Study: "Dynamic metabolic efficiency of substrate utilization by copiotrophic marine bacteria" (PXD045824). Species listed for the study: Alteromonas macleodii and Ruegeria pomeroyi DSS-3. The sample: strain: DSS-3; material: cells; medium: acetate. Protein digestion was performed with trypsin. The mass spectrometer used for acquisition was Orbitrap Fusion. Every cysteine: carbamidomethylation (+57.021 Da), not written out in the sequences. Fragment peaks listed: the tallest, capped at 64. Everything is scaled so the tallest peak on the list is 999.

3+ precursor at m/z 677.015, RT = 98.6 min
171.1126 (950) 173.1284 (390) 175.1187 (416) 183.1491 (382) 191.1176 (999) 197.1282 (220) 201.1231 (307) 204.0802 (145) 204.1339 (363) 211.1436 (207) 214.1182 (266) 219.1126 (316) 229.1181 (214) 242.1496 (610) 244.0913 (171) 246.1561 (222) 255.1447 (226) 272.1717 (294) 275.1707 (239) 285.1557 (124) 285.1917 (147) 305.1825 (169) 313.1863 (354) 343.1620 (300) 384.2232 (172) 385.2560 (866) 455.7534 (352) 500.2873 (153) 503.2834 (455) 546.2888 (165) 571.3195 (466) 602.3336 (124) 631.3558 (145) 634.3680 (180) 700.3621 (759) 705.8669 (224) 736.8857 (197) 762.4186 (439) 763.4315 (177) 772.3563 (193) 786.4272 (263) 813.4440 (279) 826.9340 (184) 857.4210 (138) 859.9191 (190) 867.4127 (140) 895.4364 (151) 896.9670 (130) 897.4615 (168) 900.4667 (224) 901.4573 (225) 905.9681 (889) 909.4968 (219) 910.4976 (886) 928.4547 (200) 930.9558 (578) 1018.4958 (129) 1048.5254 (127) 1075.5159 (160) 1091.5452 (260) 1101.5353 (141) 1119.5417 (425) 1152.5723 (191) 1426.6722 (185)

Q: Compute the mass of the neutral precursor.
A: 2028.023 Da, where the mass equals 3 times (m/z − 1.00728).

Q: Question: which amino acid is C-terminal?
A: Arginine, i.e. R.

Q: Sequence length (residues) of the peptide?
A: A total of 19 residues.

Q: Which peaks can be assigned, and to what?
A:
175.12 → y1
272.17 → y2
385.26 → y3
500.29 → y4
571.32 → y5
700.36 → y6
813.44 → y7
910.50 → y8
455.75 → y8²⁺
705.87 → y13²⁺
762.42 → y14²⁺
826.93 → y15²⁺
905.97 → y17²⁺
219.11 → b2
1018.50 → b10
1119.54 → b11
255.14 → y2-NH3
896.97 → y17-H2O²⁺
897.46 → y17-NH3²⁺
1101.54 → b11-H2O
191.12 → a2
1091.55 → a11
171.11 → internal LG
183.15 → internal PL-CO
201.12 → internal DL-CO
211.14 → internal PL
229.12 → internal DL

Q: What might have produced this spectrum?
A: AFGTELGRDATPLEADLPR
Confidence: 99%

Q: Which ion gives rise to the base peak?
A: It is a2 at m/z 191.1176: the first 2 residues (AF), charge 1+, minus CO.

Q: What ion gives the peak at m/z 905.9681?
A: m/z 905.9681 = y17²⁺; the last 17 residues (GTELGRDATPLEADLPR), charge 2+.

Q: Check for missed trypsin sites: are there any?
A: 1 altogether: after R8.